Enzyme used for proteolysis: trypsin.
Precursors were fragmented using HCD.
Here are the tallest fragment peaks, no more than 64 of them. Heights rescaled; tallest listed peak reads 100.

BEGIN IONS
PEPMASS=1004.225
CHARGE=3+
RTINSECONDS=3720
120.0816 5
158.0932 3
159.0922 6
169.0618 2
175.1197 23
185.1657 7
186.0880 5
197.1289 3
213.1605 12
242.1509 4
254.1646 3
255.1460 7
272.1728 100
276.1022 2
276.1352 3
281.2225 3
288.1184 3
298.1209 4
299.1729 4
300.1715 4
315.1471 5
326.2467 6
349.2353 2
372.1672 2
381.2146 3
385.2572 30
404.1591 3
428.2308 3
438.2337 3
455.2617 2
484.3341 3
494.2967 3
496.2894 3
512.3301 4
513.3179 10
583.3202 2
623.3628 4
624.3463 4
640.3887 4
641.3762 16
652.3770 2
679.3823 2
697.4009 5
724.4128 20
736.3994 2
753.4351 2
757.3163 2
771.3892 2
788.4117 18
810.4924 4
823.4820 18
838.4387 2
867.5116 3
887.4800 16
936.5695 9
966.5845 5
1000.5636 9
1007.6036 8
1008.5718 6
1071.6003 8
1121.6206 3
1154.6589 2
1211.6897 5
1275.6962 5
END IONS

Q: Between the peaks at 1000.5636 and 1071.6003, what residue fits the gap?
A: gap=71.0367; residue=alanine (A); residue mass=71.0371

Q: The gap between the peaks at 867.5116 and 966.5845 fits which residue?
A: The distance between the peaks is 99.0729, which fits the residue mass of valine (V), 99.0684.

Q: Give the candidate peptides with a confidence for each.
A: VLLWQGIGVGQLQLTEGFALVM[Oxidation]QQLPR [0.99]

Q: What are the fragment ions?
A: 120.0816 -> immonium F, 158.0932 -> y(1)-NH3, 159.0922 -> immonium W, 175.1197 -> y(1), 185.1657 -> a(2), 186.0880 -> int(QG), 213.1605 -> b(2), 242.1509 -> int(QL), 254.1646 -> y(2)-H2O, 255.1460 -> y(2)-NH3, 272.1728 -> y(2), 276.1022 -> int(M[Oxidation]Q), 276.1352 -> int(GFA), 288.1184 -> int(TEG), 299.1729 -> int(QGI), 300.1715 -> int(LW), 315.1471 -> int(WQ), 326.2467 -> b(3), 372.1672 -> int(WQG), 385.2572 -> y(3), 404.1591 -> int(M[Oxidation]QQ), 428.2308 -> int(LWQ), 496.2894 -> y(4)-NH3, 512.3301 -> b(4), 513.3179 -> y(4), 623.3628 -> b(5)-NH3, 624.3463 -> y(5)-NH3, 640.3887 -> b(5), 641.3762 -> y(5), 697.4009 -> b(6), 724.4128 -> y(6)-CH4SO, 771.3892 -> y(6)-NH3, 788.4117 -> y(6), 810.4924 -> b(7), 823.4820 -> y(7)-CH4SO, 867.5116 -> b(8), 887.4800 -> y(7), 936.5695 -> y(8)-CH4SO, 966.5845 -> b(9), 1000.5636 -> y(8), 1007.6036 -> y(9)-CH4SO, 1071.6003 -> y(9), 1211.6897 -> y(11)-CH4SO, 1275.6962 -> y(11)